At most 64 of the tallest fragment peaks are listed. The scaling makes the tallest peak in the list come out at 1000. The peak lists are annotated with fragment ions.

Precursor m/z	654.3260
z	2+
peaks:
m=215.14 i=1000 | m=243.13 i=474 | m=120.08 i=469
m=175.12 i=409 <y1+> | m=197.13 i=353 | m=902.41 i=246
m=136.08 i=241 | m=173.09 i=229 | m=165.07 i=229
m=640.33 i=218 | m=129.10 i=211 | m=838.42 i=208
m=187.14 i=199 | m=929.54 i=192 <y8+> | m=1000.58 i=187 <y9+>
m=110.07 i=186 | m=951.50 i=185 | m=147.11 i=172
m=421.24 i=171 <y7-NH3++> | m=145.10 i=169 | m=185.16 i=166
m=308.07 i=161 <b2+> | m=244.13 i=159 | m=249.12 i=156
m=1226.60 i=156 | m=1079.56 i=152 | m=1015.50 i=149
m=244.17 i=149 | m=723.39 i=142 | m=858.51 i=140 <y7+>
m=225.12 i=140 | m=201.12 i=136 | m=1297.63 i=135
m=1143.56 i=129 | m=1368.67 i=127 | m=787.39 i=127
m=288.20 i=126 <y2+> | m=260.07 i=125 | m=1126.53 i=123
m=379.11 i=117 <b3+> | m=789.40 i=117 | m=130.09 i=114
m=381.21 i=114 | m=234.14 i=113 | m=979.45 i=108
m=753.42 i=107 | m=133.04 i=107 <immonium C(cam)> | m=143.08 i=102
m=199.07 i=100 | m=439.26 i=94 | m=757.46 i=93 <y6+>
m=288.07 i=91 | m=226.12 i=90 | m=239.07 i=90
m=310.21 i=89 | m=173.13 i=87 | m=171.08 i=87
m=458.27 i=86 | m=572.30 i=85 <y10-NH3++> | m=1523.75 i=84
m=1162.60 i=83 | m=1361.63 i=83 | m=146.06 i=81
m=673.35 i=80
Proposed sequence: M(+15.99)C(+57.02)AATLQDIIR
Posterior probability: 99%
Modifications: oxidation on M1 and carbamidomethylation on C2; Elemental formula: C53H94N16O18S2; Error: +0.1 ppm; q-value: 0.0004; Precursor neutral mass: 1306.637 Da; Termini: one end was not made by the enzyme; Order not shown by the fragments: M1-C2, L6-I9

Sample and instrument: The study covers Spodoptera frugiperda and Trichoplusia ni. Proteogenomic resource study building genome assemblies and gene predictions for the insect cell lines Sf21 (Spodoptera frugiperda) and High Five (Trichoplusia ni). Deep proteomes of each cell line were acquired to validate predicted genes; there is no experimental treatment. The sample: strain: Sf21; material: cells; extract: tryptic peptides, high pH reversed-phase prefractionated; method: MaxQuant Andromeda peak list, HCD FTMS. Proteolysis was carried out with trypsin. Where isotope peaks gave a fragment's charge, it was converted to its singly charged m/z.